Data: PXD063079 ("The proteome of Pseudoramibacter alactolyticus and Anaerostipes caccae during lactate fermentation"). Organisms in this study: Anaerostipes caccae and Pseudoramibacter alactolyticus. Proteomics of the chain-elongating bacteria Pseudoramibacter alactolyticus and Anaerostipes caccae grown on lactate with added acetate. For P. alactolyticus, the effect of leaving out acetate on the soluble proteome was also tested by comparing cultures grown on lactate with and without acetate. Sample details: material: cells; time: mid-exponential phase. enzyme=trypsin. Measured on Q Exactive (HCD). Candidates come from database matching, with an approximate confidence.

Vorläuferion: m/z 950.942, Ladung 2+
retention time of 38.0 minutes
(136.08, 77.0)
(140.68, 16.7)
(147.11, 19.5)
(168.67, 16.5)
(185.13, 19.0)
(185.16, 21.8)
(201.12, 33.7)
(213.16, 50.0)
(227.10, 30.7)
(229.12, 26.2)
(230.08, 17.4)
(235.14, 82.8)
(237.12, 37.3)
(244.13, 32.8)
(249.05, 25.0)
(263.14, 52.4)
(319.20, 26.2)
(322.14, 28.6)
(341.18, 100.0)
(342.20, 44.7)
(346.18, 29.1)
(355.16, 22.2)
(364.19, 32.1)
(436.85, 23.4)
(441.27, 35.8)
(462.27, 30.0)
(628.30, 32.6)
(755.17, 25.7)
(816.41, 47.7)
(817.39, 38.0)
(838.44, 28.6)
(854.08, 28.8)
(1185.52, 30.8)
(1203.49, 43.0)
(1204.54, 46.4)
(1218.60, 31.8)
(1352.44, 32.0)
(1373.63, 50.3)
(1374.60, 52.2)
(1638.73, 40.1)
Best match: unknown
Precursor neutral mass: 1899.869 Da